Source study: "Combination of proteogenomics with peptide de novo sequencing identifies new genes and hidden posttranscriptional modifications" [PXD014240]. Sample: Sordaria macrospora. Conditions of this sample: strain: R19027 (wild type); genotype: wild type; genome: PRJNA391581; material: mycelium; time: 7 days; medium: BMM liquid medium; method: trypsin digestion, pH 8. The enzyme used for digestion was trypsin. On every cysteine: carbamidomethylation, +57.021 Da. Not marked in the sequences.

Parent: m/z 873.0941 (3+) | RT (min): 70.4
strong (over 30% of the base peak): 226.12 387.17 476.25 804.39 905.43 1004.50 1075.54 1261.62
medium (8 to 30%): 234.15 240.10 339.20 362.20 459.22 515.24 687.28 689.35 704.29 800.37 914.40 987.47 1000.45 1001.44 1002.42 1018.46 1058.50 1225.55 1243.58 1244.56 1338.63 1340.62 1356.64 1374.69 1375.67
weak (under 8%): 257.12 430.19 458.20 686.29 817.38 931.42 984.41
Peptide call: QQFANDLNSPQLWAVTDNVNQSK
P(correct): 99%
Molecular formula: C113H173N33O39
Calculated mass: 2616.2568 Da
Share of listed intensity explained: 93%
From protein: GmrSD restriction endonucleases C-terminal domain-containing protein (SMACR_07854, A0A8S8ZGZ0)
Protein positions: 137-159
Observed mass: 2616.260 Da
Fragment annotation: 234.15: y2+; 362.20: y3+; 476.25: y4+; 689.35: y6+; 804.39: y7+; 905.43: y8+; 1004.50: y9+; 1075.54: y10+; 1261.62: y11+; 1374.69: y12+; 257.12: b2+; 704.29: b6+; 817.38: b7+; 931.42: b8+; 1018.46: b9+; 1243.58: b11+; 1356.64: b12+; 459.22: y4-NH3+; 987.47: y9-NH3+; 1058.50: y10-NH3+; 240.10: b2-NH3+; 387.17: b3-NH3+; 458.20: b4-NH3+; 686.29: b6-H2O+; 687.28: b6-NH3+; 800.37: b7-NH3+; 914.40: b8-NH3+; 1000.45: b9-H2O+; 1001.44: b9-NH3+; 1225.55: b11-H2O+; 1338.63: b12-H2O+; 226.12: int(PQ); 339.20: int(PQL); 430.19: int(DLNS)